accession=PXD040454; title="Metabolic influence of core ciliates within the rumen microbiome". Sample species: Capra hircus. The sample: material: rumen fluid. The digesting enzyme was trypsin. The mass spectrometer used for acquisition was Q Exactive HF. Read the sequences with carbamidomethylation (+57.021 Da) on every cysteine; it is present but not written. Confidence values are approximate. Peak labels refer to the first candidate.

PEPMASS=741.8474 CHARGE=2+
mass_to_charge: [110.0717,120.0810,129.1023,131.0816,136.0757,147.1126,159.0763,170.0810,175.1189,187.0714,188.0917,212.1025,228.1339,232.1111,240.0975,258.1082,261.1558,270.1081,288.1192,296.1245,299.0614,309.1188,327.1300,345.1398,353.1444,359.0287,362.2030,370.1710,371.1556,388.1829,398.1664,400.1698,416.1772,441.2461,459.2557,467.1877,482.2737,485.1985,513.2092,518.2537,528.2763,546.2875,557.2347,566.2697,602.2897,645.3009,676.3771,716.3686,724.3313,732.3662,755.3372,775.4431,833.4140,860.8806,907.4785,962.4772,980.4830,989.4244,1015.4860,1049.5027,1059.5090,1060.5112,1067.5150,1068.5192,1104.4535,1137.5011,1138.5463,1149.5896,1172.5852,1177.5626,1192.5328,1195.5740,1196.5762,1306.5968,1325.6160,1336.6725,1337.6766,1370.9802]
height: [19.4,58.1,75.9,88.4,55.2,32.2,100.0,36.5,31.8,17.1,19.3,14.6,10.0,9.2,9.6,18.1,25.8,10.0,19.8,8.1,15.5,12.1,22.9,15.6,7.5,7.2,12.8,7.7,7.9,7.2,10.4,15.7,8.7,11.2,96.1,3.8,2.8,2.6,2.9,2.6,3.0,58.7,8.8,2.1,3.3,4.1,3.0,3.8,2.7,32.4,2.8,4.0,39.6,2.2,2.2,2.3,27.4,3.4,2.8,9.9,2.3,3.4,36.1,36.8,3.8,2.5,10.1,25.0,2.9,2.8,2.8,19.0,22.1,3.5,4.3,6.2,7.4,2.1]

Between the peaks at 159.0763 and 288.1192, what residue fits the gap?
The gap equals 129.0429 and corresponds to glutamate (E), which has a residue mass of 129.0426.

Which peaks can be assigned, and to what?
* 120.0810 = immonium F
* 129.1023 = y(1)-H2O
* 131.0816 = a(2)
* 147.1126 = y(1)
* 159.0763 = b(2)
* 187.0714 = int(EG)
* 240.0975 = int(AEG-H2O)
* 258.1082 = int(AEG)
* 261.1558 = y(3)
* 270.1081 = b(3)-H2O
* 288.1192 = b(3)
* 327.1300 = b(4)-H2O
* 345.1398 = b(4)
* 362.2030 = y(4)
* 388.1829 = a(5)
* 398.1664 = b(5)-H2O
* 416.1772 = b(5)
* 441.2461 = y(5)-H2O
* 459.2557 = y(5)
* 485.1985 = b(6)-H2O
* 528.2763 = y(6)-H2O
* 546.2875 = y(6)
* 732.3662 = y(7)
* 833.4140 = y(8)
* 962.4772 = y(9)-H2O
* 980.4830 = y(9)
* 1049.5027 = y(10)-H2O
* 1067.5150 = y(10)
* 1068.5192 = y(10)+i
* 1138.5463 = y(11)
* 1177.5626 = y(12)-H2O
* 1195.5740 = y(12)
* 1196.5762 = y(12)+i
* 1306.5968 = y(13)-H2O

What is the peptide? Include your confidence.
* SAEGASFTWSPTGGK (confidence 0.99)

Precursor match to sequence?
theoretical_mz=741.8466; error=+1.1 ppm.